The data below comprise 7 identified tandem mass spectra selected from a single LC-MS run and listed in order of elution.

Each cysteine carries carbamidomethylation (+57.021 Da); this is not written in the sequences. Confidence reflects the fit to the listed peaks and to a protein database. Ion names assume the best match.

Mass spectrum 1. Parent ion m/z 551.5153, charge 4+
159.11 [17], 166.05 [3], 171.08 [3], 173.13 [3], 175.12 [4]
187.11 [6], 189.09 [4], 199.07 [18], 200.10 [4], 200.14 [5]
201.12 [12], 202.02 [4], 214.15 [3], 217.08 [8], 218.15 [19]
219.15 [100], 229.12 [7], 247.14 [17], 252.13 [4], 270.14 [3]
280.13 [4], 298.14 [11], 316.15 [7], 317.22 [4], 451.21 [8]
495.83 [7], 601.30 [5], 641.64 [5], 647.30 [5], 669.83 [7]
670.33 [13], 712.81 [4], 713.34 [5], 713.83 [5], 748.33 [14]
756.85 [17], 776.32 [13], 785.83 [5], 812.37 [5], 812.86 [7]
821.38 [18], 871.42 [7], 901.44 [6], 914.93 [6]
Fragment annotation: 218.15 (y2), 317.22 (y3), 159.11 (y3^2), 601.30 (y11^2), 669.83 (y12^2), 713.34 (y13^2), 756.85 (y14^2), 821.38 (y15^2), 247.14 (b2), 200.14 (y2-H2O), 201.12 (y2-NH3), 812.37 (y15-H2O^2), 812.86 (y15-NH3^2), 219.15 (a2), 187.11 (int SV), 189.09 (int ES-CO), 199.07 (int ES-H2O), 217.08 (int ES), 229.12 (int VE), 298.14 (int VES-H2O), 316.15 (int VES)
Best hit: FVESVESSHGDQDRQNAVAK, 90%
Monoisotopic mass: 2202.0301 Da
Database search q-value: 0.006

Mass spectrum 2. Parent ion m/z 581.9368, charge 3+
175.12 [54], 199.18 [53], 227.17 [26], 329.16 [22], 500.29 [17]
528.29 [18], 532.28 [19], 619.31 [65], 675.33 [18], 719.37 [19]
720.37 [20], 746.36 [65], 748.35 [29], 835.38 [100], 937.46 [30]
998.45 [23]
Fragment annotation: 175.12 (y1), 532.28 (y4), 619.31 (y5), 748.35 (y6), 835.38 (y7), 998.45 (y8), 528.29 (b5), 675.33 (b6), 746.36 (b7), 329.16 (b6-H2O^2)
Best hit: RGVNTM[Oxidation]AYSESEIDR, 99%
Monoisotopic mass: 1742.7894 Da
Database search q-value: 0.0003

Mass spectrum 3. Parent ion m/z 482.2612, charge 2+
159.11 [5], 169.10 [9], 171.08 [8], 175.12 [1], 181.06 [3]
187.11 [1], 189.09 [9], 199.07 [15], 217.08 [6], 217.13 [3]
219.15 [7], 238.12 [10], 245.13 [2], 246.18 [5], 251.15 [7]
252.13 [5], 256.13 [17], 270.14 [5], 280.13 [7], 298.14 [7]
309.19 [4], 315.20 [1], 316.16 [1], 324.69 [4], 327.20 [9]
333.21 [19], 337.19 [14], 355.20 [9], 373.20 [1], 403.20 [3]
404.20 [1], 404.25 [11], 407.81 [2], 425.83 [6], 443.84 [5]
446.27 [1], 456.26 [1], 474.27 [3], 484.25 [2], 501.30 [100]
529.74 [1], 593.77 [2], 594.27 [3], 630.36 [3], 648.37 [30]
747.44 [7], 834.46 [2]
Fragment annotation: 246.18 (y2), 333.21 (y3), 404.25 (y4), 501.30 (y5), 251.15 (y5^2), 648.37 (y6), 324.69 (y6^2), 747.44 (y7), 834.46 (y8), 217.08 (b2), 315.20 (y3-H2O), 630.36 (y6-H2O), 199.07 (b2-H2O), 298.14 (b3-H2O), 189.09 (a2), 159.11 (int SV-CO), 169.10 (int PA), 187.11 (int SV), 217.13 (int FP-CO), 238.12 (int PAS-H2O), 245.13 (int FP), 256.13 (int PAS), 316.16 (int FPA), 355.20 (int PASV), 403.20 (int FPAS)
Best hit: ESVFPASVK, 99%
Monoisotopic mass: 962.5073 Da
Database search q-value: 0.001

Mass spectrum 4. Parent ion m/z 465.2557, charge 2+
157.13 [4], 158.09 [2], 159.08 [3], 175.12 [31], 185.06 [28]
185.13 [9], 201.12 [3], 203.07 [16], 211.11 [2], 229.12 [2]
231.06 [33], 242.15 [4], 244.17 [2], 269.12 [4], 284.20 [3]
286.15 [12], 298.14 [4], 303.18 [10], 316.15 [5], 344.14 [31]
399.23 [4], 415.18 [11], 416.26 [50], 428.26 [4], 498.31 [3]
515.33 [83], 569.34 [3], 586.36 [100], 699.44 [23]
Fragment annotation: 175.12 (y1), 303.18 (y2), 416.26 (y3), 515.33 (y4), 586.36 (y5), 699.44 (y6), 231.06 (b2), 344.14 (b3), 415.18 (b4), 158.09 (y1-NH3), 286.15 (y2-NH3), 399.23 (y3-NH3), 569.34 (y5-NH3), 203.07 (a2), 316.15 (a3), 157.13 (int LA-CO), 185.13 (int LA), 201.12 (int DL-CO), 229.12 (int DL), 242.15 (int LQ), 284.20 (int LAV)
Best hit: DDLAVLQR, 99%
Monoisotopic mass: 928.4978 Da
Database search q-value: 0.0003

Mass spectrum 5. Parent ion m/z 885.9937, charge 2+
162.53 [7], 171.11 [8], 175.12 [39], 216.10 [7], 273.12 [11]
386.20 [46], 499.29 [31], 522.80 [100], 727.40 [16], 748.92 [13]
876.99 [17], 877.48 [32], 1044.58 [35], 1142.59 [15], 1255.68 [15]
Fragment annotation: 175.12 (y1), 1044.58 (y9), 522.80 (y9^2), 171.11 (b2), 386.20 (b4), 499.29 (b5), 727.40 (b7), 1142.59 (b11), 1255.68 (y11-NH3), 748.92 (y13-NH3^2), 876.99 (precursor-H2O^2), 877.48 (precursor-NH3^2), 216.10 (int SQ), 273.12 (int GSQ)
Best hit: IGSQIIDSSLQGQLRR, 90%
Monoisotopic mass: 1769.9748 Da
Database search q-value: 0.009

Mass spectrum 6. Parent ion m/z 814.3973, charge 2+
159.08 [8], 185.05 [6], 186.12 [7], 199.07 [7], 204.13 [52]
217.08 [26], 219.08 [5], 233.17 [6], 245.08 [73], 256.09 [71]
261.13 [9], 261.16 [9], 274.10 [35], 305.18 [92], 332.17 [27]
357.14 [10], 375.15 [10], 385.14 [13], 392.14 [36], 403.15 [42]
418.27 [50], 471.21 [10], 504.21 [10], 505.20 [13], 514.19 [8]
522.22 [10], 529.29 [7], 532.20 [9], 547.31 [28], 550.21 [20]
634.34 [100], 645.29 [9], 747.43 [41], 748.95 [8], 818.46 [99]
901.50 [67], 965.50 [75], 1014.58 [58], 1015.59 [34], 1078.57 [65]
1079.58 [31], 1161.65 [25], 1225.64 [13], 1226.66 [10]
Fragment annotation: 204.13 (y2), 305.18 (y3), 418.27 (y4), 547.31 (y5), 634.34 (y6), 747.43 (y7), 818.46 (y8), 965.50 (y9), 1225.64 (y11), 159.08 (b2), 274.10 (b3), 403.15 (b4), 550.21 (b5), 186.12 (y2-H2O), 529.29 (y5-H2O), 901.50 (y9-CH4SO), 1014.58 (y10-CH4SO), 1161.65 (y11-CH4SO), 256.09 (b3-H2O), 385.14 (b4-H2O), 532.20 (b5-H2O), 645.29 (b6-H2O), 375.15 (a4), 522.22 (a5), 199.07 (int TD-H2O), 217.08 (int TD), 219.08 (int M[Oxidation]A), 233.17 (int FL-CO), 245.08 (int DE), 261.13 (int LM[Oxidation]), 261.16 (int FL), 332.17 (int LM[Oxidation]A), 392.14 (int DEF)
Best hit: GTDEFLM[Oxidation]ALSELTGK, 99%
Monoisotopic mass: 1626.7811 Da
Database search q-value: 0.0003

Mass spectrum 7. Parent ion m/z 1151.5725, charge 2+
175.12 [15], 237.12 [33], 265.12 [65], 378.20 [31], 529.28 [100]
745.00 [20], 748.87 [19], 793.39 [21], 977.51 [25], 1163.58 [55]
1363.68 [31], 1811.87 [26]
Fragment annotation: 175.12 (y1), 529.28 (y4), 793.39 (y6), 977.51 (y8), 1163.58 (y10), 1363.68 (y12), 1811.87 (y16), 265.12 (b2), 378.20 (b3), 237.12 (a2)
Best hit: TYLLGDEFSIADIATYPWAR, 90%
Monoisotopic mass: 2301.1317 Da
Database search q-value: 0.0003

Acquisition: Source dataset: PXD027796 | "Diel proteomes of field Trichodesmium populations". Field populations of the nitrogen-fixing cyanobacterium Trichodesmium were sampled over a diel cycle in the subtropical Atlantic to follow day-night oscillations of the proteome. Colonies were collected in biological triplicate at several time points, and the study asks how photosynthesis and nitrogen fixation can occur together during the day. Experimental condition: organism: Trichodesmium; material: colonies of mixed morphology; setting: open ocean surface, subtropical Atlantic; extract: SDS protein extract, tryptic digest. Proteolytic enzyme: trypsin. These spectra were measured on Q Exactive HF.